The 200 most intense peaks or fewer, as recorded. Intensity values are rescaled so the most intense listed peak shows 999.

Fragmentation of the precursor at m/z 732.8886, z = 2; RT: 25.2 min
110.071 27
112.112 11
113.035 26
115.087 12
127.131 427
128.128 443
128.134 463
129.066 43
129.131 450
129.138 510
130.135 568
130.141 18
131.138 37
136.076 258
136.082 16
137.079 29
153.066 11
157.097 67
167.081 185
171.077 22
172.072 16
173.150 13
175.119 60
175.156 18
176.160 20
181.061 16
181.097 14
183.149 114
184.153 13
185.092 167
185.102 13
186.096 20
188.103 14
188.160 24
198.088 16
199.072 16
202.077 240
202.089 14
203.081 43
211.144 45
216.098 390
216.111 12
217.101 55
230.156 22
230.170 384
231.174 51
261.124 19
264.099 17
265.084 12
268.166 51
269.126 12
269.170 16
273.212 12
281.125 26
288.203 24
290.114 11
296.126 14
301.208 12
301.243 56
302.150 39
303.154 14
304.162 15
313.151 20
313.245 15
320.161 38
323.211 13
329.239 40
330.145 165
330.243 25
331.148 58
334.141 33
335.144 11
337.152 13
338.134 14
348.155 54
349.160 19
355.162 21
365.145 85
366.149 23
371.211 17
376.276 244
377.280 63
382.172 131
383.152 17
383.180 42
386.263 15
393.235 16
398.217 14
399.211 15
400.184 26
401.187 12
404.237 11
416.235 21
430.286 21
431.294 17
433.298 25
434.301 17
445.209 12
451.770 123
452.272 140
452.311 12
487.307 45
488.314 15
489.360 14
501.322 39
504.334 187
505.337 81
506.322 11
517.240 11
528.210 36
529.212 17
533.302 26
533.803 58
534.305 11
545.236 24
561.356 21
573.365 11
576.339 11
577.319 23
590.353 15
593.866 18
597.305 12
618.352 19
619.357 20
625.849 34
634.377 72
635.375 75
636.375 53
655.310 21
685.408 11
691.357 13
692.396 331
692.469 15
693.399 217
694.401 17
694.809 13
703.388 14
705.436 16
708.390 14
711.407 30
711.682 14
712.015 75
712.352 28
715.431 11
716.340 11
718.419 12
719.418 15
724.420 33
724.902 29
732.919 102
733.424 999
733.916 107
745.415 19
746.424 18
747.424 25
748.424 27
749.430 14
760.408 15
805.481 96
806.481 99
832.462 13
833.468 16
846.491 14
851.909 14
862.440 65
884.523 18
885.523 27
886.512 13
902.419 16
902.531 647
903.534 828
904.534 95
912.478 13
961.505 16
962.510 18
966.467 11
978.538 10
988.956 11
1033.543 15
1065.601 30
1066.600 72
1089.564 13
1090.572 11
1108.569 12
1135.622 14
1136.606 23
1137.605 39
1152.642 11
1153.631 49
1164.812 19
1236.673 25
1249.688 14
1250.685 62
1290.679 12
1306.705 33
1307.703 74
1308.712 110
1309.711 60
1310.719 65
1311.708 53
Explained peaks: 376.28 (y1) | 504.33 (y2) | 635.38 (y3) | 692.40 (y4) | 805.48 (y5) | 902.53 (y6) | 451.77 (y6(2+)) | 1065.60 (y7) | 533.30 (y7(2+)) | 1249.69 (y9) | 216.10 (b2) | 313.15 (b3) | 400.18 (b4) | 487.31 (y2-NH3) | 618.35 (y3-NH3) | 198.09 (b2-H2O) | 199.07 (b2-NH3) | 296.13 (b3-NH3) | 382.17 (b4-H2O) | 383.15 (b4-NH3) | 545.24 (b5-H2O) | 188.10 (a2) | 268.17 (int PLG) | 330.15 (int PSY-H2O) | 348.16 (int PSY) | 445.21 (int PSYP) | 136.08 (imm. Y) | 230.17 (cleaved tag) | 127.13 (reporter) | 128.13 (reporter) | 128.13 (reporter) | 129.13 (reporter) | 129.14 (reporter) | 130.14 (reporter) | 130.14 (reporter) | 131.14 (reporter) | 137.08 (imm. Y M+1) | 217.10 (b2 M+1) | 231.17 (cleaved tag M+1) | 269.17 (int PLG M+1) | 331.15 (int PSY-H2O M+1) | 349.16 (int PSY M+1) | 377.28 (y1 M+1) | 401.19 (b4 M+1) | 452.27 (y6(2+) M+1) | 488.31 (y2-NH3 M+1) | 505.34 (y2 M+1) | 636.38 (y3 M+1) | 693.40 (y4 M+1) | 694.40 (y4 M+2) | 806.48 (y5 M+1)
Proposed sequence: TNPSYPLGMQK[TMT6plex] (99%)
Mods: a TMT 6/10/11-plex tag on K11 | Elemental formula: C62[13C]4H106N15[15N]O19S | Bond coverage: 9 of 10 | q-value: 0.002 | Stretches of unproven order: T1-N2

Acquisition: Sample origin: Chryseobacterium sp. P567. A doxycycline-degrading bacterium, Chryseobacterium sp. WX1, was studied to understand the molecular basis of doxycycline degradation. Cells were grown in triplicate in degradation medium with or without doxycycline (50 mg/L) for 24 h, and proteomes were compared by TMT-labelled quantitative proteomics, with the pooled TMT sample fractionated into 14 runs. Sample details: strain: WX1; material: cells; time: 24 h; medium: doxycycline degradation medium. The protein sample was treated with trypsin for digestion. Acquisition details: instrument Orbitrap Exploris 480, fragmentation HCD.